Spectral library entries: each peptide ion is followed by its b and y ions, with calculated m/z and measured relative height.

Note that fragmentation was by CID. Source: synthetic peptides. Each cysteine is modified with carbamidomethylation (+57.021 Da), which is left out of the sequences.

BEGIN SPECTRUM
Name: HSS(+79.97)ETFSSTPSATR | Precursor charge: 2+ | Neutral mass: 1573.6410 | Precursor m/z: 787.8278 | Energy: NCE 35
> 225.098:100 (b2+)
> 276.167:70 (y2+)
> 347.204:20 (y3+)
> 392.097:20 (b3+)
> 434.236:20 (y4+)
> 472.163:20 (b8++)
> 521.139:60 (b4+)
> 522.687:20 (b9++)
> 527.762:20 (y10++)
> 531.289:679 (y5+)
> 571.214:10 (b10++)
> 592.283:20 (y11++)
> 614.730:60 (b11++)
> 622.187:70 (b5+)
> 632.336:280 (y6+)
> 675.782:30 (y12++)
> 719.368:290 (y7+)
> 769.255:999 (b6+)
> 806.400:470 (y8+)
> 856.287:40 (b7+)
> 943.319:60 (b8+)
> 953.469:280 (y9+)
> 1044.367:70 (b9+)
> 1054.516:260 (y10+)
> 1183.559:220 (y11+)
> 1299.489:10 (b12+)
> 1350.557:150 (y12+)
> 1400.537:10 (b13+)
> 1437.589:40 (y13+)
END SPECTRUM

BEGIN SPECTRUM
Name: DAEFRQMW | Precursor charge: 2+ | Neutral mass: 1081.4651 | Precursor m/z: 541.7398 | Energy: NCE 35
> 187.071:110 (b2+)
> 205.097:599 (y1+)
> 316.114:180 (b3+)
> 336.138:110 (y2+)
> 374.175:10 (b6++)
> 439.695:150 (b7++)
> 448.708:230 (y6++)
> 463.182:140 (b4+)
> 464.196:100 (y3+)
> 484.226:50 (y7++)
> 619.283:90 (b5+)
> 620.297:350 (y4+)
> 747.342:160 (b6+)
> 767.366:370 (y5+)
> 878.383:999 (b7+)
> 896.408:140 (y6+)
END SPECTRUM

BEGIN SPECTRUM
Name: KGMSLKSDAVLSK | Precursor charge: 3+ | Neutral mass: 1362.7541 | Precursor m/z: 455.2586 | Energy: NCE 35
> 147.113:20 (y1+)
> 234.145:50 (y2+)
> 323.191:10 (b6++)
> 347.229:60 (y3+)
> 360.200:40 (y7++)
> 366.707:20 (b7++)
> 424.248:130 (y8++)
> 446.297:110 (y4+)
> 480.790:20 (y9++)
> 509.273:30 (b10++)
> 517.280:240 (b5+)
> 524.306:50 (y10++)
> 565.816:30 (b11++)
> 589.826:90 (y11++)
> 609.332:110 (b12++)
> 618.337:999 (y12++)
> 632.361:90 (y6+)
> 645.375:80 (b6+)
> 719.393:260 (y7+)
> 847.488:20 (y8+)
END SPECTRUM

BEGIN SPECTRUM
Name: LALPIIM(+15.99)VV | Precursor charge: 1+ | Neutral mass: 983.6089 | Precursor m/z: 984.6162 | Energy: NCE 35
> 364.190:20 (y3+)
> 395.265:40 (b4+)
> 477.274:70 (y4+)
> 508.349:130 (b5+)
> 621.433:180 (b6+)
> 687.411:999 (y6+)
> 768.469:270 (b7+)
> 800.495:280 (y7+)
> 867.537:829 (b8+)
END SPECTRUM

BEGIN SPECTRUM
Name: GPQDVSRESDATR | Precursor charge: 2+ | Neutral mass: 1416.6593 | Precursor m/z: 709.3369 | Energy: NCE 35
> 276.167:10 (y2+)
> 347.204:629 (y3+)
> 398.167:30 (b4+)
> 461.223:10 (y8++)
> 462.231:30 (y4+)
> 478.725:20 (b9++)
> 497.235:10 (b5+)
> 510.757:450 (y9++)
> 549.263:120 (y5+)
> 568.271:120 (y10++)
> 622.281:10 (b12++)
> 632.300:30 (y11++)
> 678.305:100 (y6+)
> 680.826:20 (y12++)
> 740.369:30 (b7+)
> 869.411:110 (b8+)
> 921.438:20 (y8+)
> 956.443:20 (b9+)
> 1071.470:999 (b10+)
> 1142.507:30 (b11+)
> 1243.555:70 (b12+)
END SPECTRUM

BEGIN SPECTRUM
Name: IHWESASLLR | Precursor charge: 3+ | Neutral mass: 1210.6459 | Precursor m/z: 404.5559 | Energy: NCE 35
> 175.119:130 (y1+)
> 201.147:80 (y3++)
> 219.118:150 (b3++)
> 244.663:430 (y4++)
> 251.150:110 (b2+)
> 280.182:100 (y5++)
> 283.640:60 (b4++)
> 288.203:519 (y2+)
> 323.698:80 (y6++)
> 327.156:240 (b5++)
> 362.674:609 (b6++)
> 388.219:60 (y7++)
> 401.287:20 (y3+)
> 437.230:20 (b3+)
> 462.732:230 (b8++)
> 481.259:50 (y8++)
> 488.319:999 (y4+)
> 519.274:60 (b9++)
> 549.788:20 (y9++)
> 559.356:100 (y5+)
> 566.272:100 (b4+)
> 646.388:20 (y6+)
> 653.304:110 (b5+)
> 724.341:210 (b6+)
> 811.373:40 (b7+)
END SPECTRUM

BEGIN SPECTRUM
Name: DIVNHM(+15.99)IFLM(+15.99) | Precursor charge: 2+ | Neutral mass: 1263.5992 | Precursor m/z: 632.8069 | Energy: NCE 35
> 229.118:30 (b2+)
> 279.137:330 (y2+)
> 328.187:20 (b3+)
> 363.666:10 (b6++)
> 426.206:609 (y3+)
> 442.230:20 (b4+)
> 493.742:70 (b8++)
> 518.751:280 (y8++)
> 539.290:50 (y4+)
> 550.284:140 (b9++)
> 575.293:30 (y9++)
> 579.289:50 (b5+)
> 686.325:30 (y5+)
> 726.324:70 (b6+)
> 823.384:40 (y6+)
> 839.408:999 (b7+)
> 937.427:100 (y7+)
> 986.476:739 (b8+)
> 1036.495:80 (y8+)
> 1099.560:769 (b9+)
END SPECTRUM

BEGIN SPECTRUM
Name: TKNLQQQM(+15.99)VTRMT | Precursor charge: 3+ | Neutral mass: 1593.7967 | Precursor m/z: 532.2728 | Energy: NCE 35
> 230.150:240 (b2+)
> 251.106:70 (y2+)
> 293.171:20 (b5++)
> 304.165:20 (y5++)
> 344.193:40 (b3+)
> 357.201:90 (b6++)
> 377.683:160 (y6++)
> 407.207:190 (y3+)
> 421.230:270 (b7++)
> 441.712:330 (y7++)
> 457.277:280 (b4+)
> 494.748:460 (b8++)
> 505.742:959 (y8++)
> 508.255:679 (y4+)
> 544.282:190 (b9++)
> 569.771:350 (y9++)
> 585.336:480 (b5+)
> 594.806:50 (b10++)
> 607.323:849 (y5+)
> 626.313:120 (y10++)
> 672.856:270 (b11++)
> 683.334:999 (y11++)
> 713.394:200 (b6+)
> 738.377:649 (b12++)
> 747.382:60 (y12++)
> 754.359:350 (y6+)
> 841.453:90 (b7+)
> 882.417:50 (y7+)
> 988.488:20 (b8+)
> 1010.476:20 (y8+)
END SPECTRUM

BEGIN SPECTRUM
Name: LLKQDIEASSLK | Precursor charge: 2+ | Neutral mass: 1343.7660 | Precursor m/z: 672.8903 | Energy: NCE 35
> 227.175:10 (b2+)
> 347.229:30 (y3+)
> 355.270:30 (b3+)
> 434.261:40 (y4+)
> 483.329:120 (b4+)
> 505.298:90 (y5+)
> 559.806:999 (y10++)
> 598.356:70 (b5+)
> 599.838:20 (b11++)
> 616.348:230 (y11++)
> 634.341:110 (y6+)
> 711.440:40 (b6+)
> 747.425:140 (y7+)
> 840.483:50 (b7+)
> 862.452:310 (y8+)
> 911.520:20 (b8+)
> 990.510:569 (y9+)
> 998.552:30 (b9+)
> 1085.584:20 (b10+)
> 1118.605:130 (y10+)
> 1198.668:30 (b11+)
END SPECTRUM

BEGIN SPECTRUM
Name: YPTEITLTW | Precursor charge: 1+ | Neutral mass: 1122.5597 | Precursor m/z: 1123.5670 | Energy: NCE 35
> 362.171:39 (b3+)
> 419.229:26 (y3+)
> 491.214:197 (b4+)
> 604.298:460 (b5+)
> 633.361:13 (y5+)
> 705.345:342 (b6+)
> 762.403:26 (y6+)
> 818.429:999 (b7+)
> 863.451:53 (y7+)
> 919.477:736 (b8+)
> 960.504:79 (y8+)
END SPECTRUM

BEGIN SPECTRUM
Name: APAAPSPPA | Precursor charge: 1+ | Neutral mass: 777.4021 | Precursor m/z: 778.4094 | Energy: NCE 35
> 240.134:40 (b3+)
> 284.160:999 (y3+)
> 311.171:110 (b4+)
> 371.193:50 (y4+)
> 408.224:40 (b5+)
> 468.245:589 (y5+)
> 495.256:549 (b6+)
> 539.282:180 (y6+)
> 592.309:80 (b7+)
> 610.320:20 (y7+)
> 689.362:140 (b8+)
> 707.372:90 (y8+)
END SPECTRUM

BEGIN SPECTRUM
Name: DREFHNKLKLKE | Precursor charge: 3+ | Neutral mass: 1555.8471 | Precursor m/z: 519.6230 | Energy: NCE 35
> 259.171:45 (y4++)
> 276.155:182 (y2+)
> 343.156:272 (b5++)
> 389.239:182 (y3+)
> 400.178:545 (b6++)
> 401.178:318 (b3+)
> 436.782:454 (y7++)
> 464.225:454 (b7++)
> 505.311:227 (y8++)
> 548.246:182 (b4+)
> 578.846:454 (y9++)
> 584.815:227 (b9++)
> 630.419:545 (y5+)
> 641.357:454 (b10++)
> 643.367:91 (y10++)
> 685.305:545 (b5+)
> 705.404:999 (b11++)
> 758.513:272 (y6+)
> 799.348:136 (b6+)
> 872.556:136 (y7+)
END SPECTRUM

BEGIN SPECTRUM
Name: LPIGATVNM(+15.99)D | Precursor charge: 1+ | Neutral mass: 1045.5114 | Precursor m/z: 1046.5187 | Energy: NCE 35
> 324.228:24 (b3+)
> 381.250:36 (b4+)
> 395.123:416 (y3+)
> 452.287:226 (b5+)
> 494.192:119 (y4+)
> 553.334:345 (b6+)
> 595.239:345 (y5+)
> 652.403:999 (b7+)
> 666.276:95 (y6+)
> 723.298:725 (y7+)
> 766.446:738 (b8+)
> 836.382:404 (y8+)
> 913.481:500 (b9+)
> 933.435:606 (y9+)
END SPECTRUM

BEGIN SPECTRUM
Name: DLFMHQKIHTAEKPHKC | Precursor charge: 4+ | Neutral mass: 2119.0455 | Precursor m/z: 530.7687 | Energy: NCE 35
> 179.048:40 (y1+)
> 229.118:40 (b2+)
> 271.131:40 (y4++)
> 307.143:20 (y2+)
> 335.179:10 (y5++)
> 369.850:30 (y9+++)
> 376.187:30 (b3+)
> 407.545:20 (y10+++)
> 435.219:10 (y7++)
> 444.202:20 (y3+)
> 450.723:30 (b7++)
> 484.575:10 (b12+++)
> 485.742:70 (y8++)
> 492.930:70 (y12+++)
> 507.227:40 (b4+)
> 541.255:40 (y4+)
> 554.272:40 (y9++)
> 575.795:60 (b9++)
> 582.296:260 (y14+++)
> 605.310:20 (b15+++)
> 610.814:30 (y10++)
> 626.319:50 (b10++)
> 631.319:999 (y15+++)
> 644.286:20 (b5+)
> 648.009:110 (b16+++)
> 661.837:20 (b11++)
> 669.350:20 (y5+)
> 674.861:10 (y11++)
> 726.359:40 (b12++)
> 738.891:30 (y12++)
> 790.406:40 (b13++)
> 798.393:10 (y6+)
> 807.420:30 (y13++)
END SPECTRUM